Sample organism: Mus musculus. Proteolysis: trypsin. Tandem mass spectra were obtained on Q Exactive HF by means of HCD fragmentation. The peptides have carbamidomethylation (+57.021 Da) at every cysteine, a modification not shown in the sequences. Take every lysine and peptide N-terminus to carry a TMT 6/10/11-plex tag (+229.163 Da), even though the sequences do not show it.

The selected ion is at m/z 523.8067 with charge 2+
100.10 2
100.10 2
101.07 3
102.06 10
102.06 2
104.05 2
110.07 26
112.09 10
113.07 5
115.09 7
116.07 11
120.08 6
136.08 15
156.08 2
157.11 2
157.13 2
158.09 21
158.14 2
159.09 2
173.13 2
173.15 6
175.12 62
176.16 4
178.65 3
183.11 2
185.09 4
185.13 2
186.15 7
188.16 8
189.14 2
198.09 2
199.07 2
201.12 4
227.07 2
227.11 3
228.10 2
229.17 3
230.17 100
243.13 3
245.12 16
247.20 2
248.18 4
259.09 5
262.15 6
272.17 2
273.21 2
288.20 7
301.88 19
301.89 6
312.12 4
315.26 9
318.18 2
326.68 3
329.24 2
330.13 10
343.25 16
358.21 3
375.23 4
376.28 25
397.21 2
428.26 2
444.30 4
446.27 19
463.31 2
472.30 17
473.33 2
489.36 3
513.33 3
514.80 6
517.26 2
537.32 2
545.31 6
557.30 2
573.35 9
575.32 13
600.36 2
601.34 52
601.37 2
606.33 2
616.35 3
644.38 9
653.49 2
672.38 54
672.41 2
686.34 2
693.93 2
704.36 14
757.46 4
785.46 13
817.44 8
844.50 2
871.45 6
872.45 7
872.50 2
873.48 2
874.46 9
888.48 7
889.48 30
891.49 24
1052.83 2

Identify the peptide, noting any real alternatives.
LEEALSR - 99%

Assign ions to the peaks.
cleaved tag at 230.17, y1+ at 175.12, b4+ at 672.38, b3+ at 601.34, y1-NH3+ at 158.09, y4+ at 446.27, b2+ at 472.30, b1+ at 343.25, y2-NH3+ at 245.12, y6+ at 704.36, b5+ at 785.46, y5+ at 575.32, int. EEA at 330.13, imm. R-NH3 at 112.09, imm. E at 102.06, a1+ at 315.26, a4+ at 644.38, a3+ at 573.35, y2+ at 262.15, precursor-H2O++ at 514.80, int. EE at 259.09, a2+ at 444.30, a5+ at 757.46, y3+ at 375.23, int. LS at 201.12, int. EEA-H2O at 312.12, y3-NH3+ at 358.21, y5-H2O+ at 557.30, b6+ at 872.50, y1-H2O+ at 157.11, y6-H2O+ at 686.34, y4-H2O+ at 428.26, int. LS-H2O at 183.11, int. LS-CO at 173.13, int. AL at 185.13, a6+ at 844.50, int. AL-CO at 157.13

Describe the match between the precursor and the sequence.
Since the calculated m/z is 523.8058, the error works out to +1.7 ppm.

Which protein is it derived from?
Ciliary rootlet coiled-coil protein 2 (Crocc2, F6XLV1), residues 149 to 155 (shared; other genes: 1).

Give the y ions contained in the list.
y1, y2, y3, y4, y5 and y6.